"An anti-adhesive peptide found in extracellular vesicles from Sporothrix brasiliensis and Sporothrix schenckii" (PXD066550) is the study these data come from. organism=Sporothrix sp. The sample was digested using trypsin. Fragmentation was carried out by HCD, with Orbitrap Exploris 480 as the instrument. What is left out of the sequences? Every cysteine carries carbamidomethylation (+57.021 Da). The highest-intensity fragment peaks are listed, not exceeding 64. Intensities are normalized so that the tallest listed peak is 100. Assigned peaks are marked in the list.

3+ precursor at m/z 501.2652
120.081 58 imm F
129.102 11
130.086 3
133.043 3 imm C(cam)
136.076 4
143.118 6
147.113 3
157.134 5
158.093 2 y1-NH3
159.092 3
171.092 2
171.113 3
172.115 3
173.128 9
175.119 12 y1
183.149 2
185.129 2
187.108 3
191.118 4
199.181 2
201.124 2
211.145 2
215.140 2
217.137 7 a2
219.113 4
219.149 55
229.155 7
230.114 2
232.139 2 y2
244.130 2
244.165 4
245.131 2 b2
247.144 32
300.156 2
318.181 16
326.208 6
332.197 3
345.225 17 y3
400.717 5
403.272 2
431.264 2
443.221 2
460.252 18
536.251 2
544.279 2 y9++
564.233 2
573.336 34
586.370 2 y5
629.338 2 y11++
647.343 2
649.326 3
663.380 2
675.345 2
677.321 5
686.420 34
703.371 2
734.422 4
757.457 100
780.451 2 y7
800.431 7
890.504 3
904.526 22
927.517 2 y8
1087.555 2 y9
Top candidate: MLGICFGHQIIGR
Estimated confidence: 0.99
Formula: C66H108N20O16S2 | Theoretical neutral mass: 1500.7694 Da | Cleavages seen: 8 of 12 | Stretches of unproven order: M1-L2, G3-I4, G7-H8, Q9-I10